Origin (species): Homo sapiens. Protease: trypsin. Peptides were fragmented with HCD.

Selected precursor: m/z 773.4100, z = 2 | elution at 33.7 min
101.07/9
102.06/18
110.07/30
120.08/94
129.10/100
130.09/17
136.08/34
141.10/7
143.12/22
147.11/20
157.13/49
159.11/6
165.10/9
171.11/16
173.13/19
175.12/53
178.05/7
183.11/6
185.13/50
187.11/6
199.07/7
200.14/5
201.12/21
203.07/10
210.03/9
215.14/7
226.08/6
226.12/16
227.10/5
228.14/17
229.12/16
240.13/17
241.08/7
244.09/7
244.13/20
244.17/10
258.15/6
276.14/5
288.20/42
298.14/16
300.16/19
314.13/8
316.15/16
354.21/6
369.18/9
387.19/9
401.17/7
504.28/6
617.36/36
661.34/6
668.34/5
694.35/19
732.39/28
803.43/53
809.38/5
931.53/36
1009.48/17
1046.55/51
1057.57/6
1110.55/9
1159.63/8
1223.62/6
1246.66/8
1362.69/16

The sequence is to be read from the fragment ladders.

Neutral precursor mass: 1544.805 Da, from m/z 773.4100 at charge 2+.

Stepping through the y ions from the C-terminus, beginning from water plus a proton (19.018):
y1 175.12: +156.10 = R
y2 288.20: +113.08 = L/I
y4 504.28: +216.08 = possibly D + T, or E + S
y5 617.36: +113.08 = L/I
y6 732.39: +115.03 = D
y7 803.43: +71.04 = A
y8 931.53: +128.10 = K
y9 1046.55: +115.02 = D
y10 1159.63: +113.08 = L/I
y11 1246.66: +87.03 = S
Spacing between the final y ion and MH+: 299.15 = possibly L/I + W

b series, read from the N-terminus, beginning at a proton (1.007):
b2 185.13: +184.12 = possibly A + L/I
b3 300.16: +115.03 = D
b4 387.19: +87.03 = S

Together the steps give <gap 184.12>DSLDKADL<gap 216.08>LR, with each open stretch written as its mass. Mass does not tell L from I, so L stands for either.

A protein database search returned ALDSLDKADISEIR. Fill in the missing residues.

AL weighs 184.121, for the gap of 184.12.
SE weighs 216.075, for the gap of 216.08.
The whole peptide comes to 1544.805 Da, against 1544.805 measured.

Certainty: 99%
Matched peaks:
immonium E: 102.06
a2: 157.13
y1: 175.12
b2: 185.13
y2: 288.20
internal-LDS-H2O: 298.14
b3: 300.16
internal-LDS: 316.15
b4-H2O: 369.18
b4: 387.19
y4: 504.28
y5: 617.36
y6: 732.39
y7: 803.43
y8: 931.53
y9: 1046.55
y10: 1159.63
y11: 1246.66